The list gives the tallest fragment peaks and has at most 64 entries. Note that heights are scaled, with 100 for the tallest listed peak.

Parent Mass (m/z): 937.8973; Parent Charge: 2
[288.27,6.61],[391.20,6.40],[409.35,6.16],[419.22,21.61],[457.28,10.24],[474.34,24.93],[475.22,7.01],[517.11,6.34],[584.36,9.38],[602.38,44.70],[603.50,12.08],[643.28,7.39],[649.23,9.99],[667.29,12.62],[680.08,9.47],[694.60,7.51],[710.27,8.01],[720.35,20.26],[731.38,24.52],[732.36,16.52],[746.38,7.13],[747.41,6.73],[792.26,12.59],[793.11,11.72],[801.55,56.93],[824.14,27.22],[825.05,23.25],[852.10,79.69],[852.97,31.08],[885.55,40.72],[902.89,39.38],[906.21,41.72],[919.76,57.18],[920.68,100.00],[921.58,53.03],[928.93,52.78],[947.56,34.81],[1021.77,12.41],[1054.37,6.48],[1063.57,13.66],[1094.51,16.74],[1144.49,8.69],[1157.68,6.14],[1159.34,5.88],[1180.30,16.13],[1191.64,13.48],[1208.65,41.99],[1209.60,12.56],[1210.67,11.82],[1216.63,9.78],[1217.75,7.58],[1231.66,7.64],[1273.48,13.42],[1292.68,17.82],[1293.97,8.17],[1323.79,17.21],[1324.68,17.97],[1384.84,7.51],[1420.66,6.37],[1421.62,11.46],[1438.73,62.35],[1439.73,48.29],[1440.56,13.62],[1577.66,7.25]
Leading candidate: TATYN(+0.98)DNM(+15.99)SEEQWLR
Match probability: 0.75
Close rivals: TATYNDN(+0.98)M(+15.99)SEEQWLR (0.20)
Precursor neutral mass: 1873.780 Da
Assignments, taking the likeliest candidate: 288.27 y2, 474.34 y3, 602.38 y4, 731.38 y5, 947.56 y7, 1094.51 y8, 1208.65 y9, 1323.79 y10, 1438.73 y11, 801.55 y12 2+, 852.10 y13 2+, 667.29 b6, 1144.49 b10, 1273.48 b11, 457.28 y3-NH3, 584.36 y4-H2O, 1191.64 y9-NH3, 1420.66 y11-H2O, 1421.62 y11-NH3, 419.22 b4-H2O, 649.23 b6-H2O, 409.35 a4, 928.93 parent-H2O 2+, 475.22 y3 M+1, 603.50 y4 M+1, 1209.60 y9 M+1, 1324.68 y10 M+1, 1439.73 y11 M+1

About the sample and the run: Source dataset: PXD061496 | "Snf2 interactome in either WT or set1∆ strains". The sample comes from Saccharomyces cerevisiae. Sample conditions: material: Snf2-GFP affinity purification; extract: GFP nanobody pull-down, in-gel trypsin digest. Cleaved with trypsin. Spectra were acquired on Orbitrap Fusion. Fragment tolerance: 0.5 m/z.